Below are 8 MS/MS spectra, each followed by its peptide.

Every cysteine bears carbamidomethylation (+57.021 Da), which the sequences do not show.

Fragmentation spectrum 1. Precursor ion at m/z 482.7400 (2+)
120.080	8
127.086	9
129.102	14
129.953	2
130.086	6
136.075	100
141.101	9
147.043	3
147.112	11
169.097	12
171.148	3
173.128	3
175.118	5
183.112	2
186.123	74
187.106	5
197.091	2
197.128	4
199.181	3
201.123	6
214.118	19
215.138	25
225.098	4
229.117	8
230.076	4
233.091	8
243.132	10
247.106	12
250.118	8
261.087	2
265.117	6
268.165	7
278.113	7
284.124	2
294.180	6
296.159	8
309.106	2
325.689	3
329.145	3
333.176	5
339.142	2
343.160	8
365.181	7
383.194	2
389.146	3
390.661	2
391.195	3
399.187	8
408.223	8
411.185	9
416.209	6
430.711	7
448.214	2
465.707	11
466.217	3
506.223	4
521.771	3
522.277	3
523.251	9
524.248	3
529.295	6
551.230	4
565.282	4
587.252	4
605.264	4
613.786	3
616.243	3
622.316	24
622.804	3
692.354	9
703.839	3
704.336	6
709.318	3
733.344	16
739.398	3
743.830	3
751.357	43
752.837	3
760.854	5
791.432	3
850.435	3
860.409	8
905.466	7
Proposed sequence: NVEVDNFK
Confidence: firm, 99%
Fragment matches: 120.080: F immonium, 129.102: y1-H2O, 130.086: y1-NH3, 147.112: y1, 186.123: a2, 197.091: b2-NH3, 214.118: b2, 294.180: y2, 329.145: int VDN, 343.160: b3, 391.195: y3-NH3, 408.223: y3, 506.223: y4-NH3, 523.251: y4, 622.316: y5, 733.344: y6-H2O, 751.357: y6, 850.435: y7

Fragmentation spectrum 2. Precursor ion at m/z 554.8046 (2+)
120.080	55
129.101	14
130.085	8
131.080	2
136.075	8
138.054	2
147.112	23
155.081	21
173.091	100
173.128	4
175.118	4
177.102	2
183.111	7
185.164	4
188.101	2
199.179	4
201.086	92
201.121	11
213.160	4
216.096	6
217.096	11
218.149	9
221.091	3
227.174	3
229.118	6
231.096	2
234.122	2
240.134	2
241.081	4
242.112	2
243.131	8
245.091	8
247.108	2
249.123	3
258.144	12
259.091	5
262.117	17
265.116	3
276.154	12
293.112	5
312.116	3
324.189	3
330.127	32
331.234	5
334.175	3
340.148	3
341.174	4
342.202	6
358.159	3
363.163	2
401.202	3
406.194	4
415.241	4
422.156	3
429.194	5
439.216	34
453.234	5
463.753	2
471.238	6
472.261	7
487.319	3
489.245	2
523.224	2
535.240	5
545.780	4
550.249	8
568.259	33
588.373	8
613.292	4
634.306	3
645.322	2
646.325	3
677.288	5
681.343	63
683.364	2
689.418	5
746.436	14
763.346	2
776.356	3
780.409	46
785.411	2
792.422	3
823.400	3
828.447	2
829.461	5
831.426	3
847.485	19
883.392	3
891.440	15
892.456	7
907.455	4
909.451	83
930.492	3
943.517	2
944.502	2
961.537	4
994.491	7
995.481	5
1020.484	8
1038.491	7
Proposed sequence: FNTGTTGVIAK
Confidence: firm, 99%
Fragment matches: 120.080: F immonium, 129.101: y1-H2O, 130.085: y1-NH3, 147.112: y1, 201.121: y2-NH3, 218.149: y2, 234.122: a2, 240.134: int TGV-H2O, 245.091: b2-NH3, 258.144: int TGV, 262.117: b2, 331.234: y3, 363.163: b3, 415.241: y9-H2O++, 472.261: y10-H2O++, 487.319: y5, 588.373: y6, 689.418: y7, 746.436: y8, 847.485: y9, 891.440: b9, 943.517: y10-H2O, 961.537: y10

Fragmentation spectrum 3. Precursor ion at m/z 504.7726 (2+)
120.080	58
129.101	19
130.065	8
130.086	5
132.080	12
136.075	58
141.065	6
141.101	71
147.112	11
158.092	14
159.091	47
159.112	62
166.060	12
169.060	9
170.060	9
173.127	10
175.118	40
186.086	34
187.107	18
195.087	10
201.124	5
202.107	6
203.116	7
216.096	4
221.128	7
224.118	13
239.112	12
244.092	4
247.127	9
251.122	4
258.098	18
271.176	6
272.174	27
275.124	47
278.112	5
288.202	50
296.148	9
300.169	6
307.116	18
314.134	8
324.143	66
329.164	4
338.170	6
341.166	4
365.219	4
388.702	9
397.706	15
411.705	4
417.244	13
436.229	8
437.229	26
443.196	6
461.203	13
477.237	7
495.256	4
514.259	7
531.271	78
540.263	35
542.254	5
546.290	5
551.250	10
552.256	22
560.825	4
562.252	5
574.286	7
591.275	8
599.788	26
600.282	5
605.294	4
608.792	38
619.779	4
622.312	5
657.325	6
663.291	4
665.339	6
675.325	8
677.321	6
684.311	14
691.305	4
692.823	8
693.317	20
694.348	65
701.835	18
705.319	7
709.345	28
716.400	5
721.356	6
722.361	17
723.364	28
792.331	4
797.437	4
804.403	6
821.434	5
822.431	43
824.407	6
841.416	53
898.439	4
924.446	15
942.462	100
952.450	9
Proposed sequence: SVISQEFAK
Confidence: good, 90%
Fragment matches: 120.080: F immonium, 129.101: y1-H2O, 130.086: y1-NH3, 147.112: y1, 159.112: a2, 187.107: b2, 201.124: y2-NH3, 365.219: y3, 477.237: y4-NH3, 605.294: y5-NH3, 622.312: y5, 709.345: y6, 822.431: y7

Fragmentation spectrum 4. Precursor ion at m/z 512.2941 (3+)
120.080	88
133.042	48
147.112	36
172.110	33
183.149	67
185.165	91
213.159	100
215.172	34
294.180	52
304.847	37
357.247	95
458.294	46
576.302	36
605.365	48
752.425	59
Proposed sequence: LVVPLTCFFTPLK
Confidence: firm, 99%
Fragment matches: 120.080: F immonium, 133.042: C(cam) immonium, 147.112: y1, 185.165: a2, 213.159: b2, 294.180: y5-H2O++, 357.247: y3, 458.294: y4, 605.365: y5, 752.425: y6

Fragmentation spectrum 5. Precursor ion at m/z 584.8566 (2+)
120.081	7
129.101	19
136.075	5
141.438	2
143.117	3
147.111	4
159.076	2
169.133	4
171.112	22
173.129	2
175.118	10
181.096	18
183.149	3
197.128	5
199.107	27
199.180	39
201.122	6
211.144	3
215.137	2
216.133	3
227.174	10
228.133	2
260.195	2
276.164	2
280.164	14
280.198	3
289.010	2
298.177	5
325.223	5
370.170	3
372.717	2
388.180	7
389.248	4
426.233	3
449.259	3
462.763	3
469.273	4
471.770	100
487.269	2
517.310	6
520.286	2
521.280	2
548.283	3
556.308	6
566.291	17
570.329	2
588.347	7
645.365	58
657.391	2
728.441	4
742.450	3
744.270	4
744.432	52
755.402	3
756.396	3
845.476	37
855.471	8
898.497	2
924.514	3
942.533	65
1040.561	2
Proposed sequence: LLPTVGAQLTR
Confidence: firm, 99%
Fragment matches: 171.112: int PT-CO, 173.129: int TV-CO, 175.118: y1, 181.096: int PT-H2O, 183.149: int LP-CO, 197.128: int LT-H2O, 199.107: int PT, 199.180: a2, 201.122: int TV, 211.144: int LP, 215.137: int LT, 227.174: b2, 228.133: int VGA, 276.164: y2, 280.164: int PTV-H2O, 298.177: int PTV, 372.717: y7++, 389.248: y3, 426.233: int PTVGA, 462.763: y9-H2O++, 471.770: y9++, 517.310: y4, 570.329: y5-H2O, 588.347: y5, 645.365: y6, 744.432: y7, 845.476: y8, 924.514: y9-H2O, 942.533: y9

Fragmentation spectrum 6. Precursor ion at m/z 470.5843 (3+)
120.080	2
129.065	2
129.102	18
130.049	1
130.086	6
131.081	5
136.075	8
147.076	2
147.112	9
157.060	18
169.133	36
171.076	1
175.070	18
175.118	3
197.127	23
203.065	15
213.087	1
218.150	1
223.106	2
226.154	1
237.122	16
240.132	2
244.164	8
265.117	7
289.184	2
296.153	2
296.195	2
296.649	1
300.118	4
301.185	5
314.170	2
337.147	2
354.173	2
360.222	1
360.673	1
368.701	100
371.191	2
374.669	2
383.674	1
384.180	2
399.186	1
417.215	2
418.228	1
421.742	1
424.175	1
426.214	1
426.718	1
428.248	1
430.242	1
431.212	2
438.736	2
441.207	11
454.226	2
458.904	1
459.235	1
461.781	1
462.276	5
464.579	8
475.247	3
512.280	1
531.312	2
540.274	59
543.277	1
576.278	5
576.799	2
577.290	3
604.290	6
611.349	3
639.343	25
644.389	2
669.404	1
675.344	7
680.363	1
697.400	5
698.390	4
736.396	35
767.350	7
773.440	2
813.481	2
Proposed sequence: EKNQHELIEAAK
Confidence: good, 90%
Fragment matches: 129.102: y1-H2O, 130.086: y1-NH3, 147.112: y1, 218.150: y2, 240.132: b2-H2O, 289.184: y3, 354.173: b3-H2O, 374.669: b6-H2O++, 383.674: b6++, 418.228: y4, 431.212: b7-H2O++, 464.579: precursor-H2O+++, 531.312: y5, 576.799: y10++, 644.389: y6, 773.440: y7

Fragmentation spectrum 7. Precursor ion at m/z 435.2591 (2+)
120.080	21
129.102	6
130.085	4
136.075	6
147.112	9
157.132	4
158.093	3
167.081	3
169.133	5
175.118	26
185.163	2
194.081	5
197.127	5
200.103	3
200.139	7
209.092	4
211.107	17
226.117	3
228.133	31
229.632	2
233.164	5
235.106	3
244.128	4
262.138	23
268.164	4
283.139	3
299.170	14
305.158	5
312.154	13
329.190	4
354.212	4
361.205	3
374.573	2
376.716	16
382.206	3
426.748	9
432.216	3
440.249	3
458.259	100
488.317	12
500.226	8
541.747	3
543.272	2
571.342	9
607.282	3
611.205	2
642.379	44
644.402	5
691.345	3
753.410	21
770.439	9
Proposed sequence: VQAIPVDK
Confidence: firm, 99%
Fragment matches: 129.102: y1-H2O, 130.085: y1-NH3, 147.112: y1, 169.133: int PV-CO, 197.127: int PV, 200.103: int QA, 200.139: a2, 211.107: b2-NH3, 228.133: b2, 229.632: y4++, 244.128: y2-H2O, 262.138: y2, 299.170: b3, 312.154: int PVD, 361.205: y3, 376.716: y7-H2O++, 440.249: y4-H2O, 458.259: y4, 571.342: y5, 642.379: y6, 753.410: y7-NH3, 770.439: y7

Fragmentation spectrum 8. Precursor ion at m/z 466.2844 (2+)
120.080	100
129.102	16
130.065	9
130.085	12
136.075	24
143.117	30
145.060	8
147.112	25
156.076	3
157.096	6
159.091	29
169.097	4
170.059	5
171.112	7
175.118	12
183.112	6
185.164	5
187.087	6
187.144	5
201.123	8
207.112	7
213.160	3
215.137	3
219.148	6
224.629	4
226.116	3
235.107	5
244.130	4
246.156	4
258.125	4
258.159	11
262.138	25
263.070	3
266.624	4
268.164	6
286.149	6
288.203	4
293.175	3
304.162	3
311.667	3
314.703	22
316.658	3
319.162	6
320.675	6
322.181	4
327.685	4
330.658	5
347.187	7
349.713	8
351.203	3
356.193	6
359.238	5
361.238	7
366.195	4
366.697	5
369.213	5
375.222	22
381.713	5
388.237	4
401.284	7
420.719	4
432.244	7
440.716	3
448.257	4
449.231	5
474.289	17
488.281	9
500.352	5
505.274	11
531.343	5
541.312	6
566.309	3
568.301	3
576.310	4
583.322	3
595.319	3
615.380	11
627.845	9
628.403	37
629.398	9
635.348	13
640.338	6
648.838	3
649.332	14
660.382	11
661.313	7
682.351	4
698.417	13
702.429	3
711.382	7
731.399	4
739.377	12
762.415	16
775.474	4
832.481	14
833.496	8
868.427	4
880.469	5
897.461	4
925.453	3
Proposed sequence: VGFPAVTLK
Confidence: firm, 99%
Fragment matches: 120.080: F immonium, 129.102: a2, 130.085: y1-NH3, 147.112: y1, 157.096: b2, 268.164: int PAV, 286.149: b3-H2O, 304.162: b3, 314.703: y6++, 361.238: y3, 369.213: int PAVT, 388.237: y7++, 531.343: y5, 628.403: y6, 775.474: y7, 832.481: y8

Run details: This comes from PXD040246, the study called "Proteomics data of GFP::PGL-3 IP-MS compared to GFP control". Derived from Caenorhabditis elegans. Recorded for this sample: material: embryos; treatment: heat stress (26 °C); extract: GFP-Trap immunoprecipitation. The sample was digested using trypsin. Fragmentation: HCD; instrument: Orbitrap Exploris 480.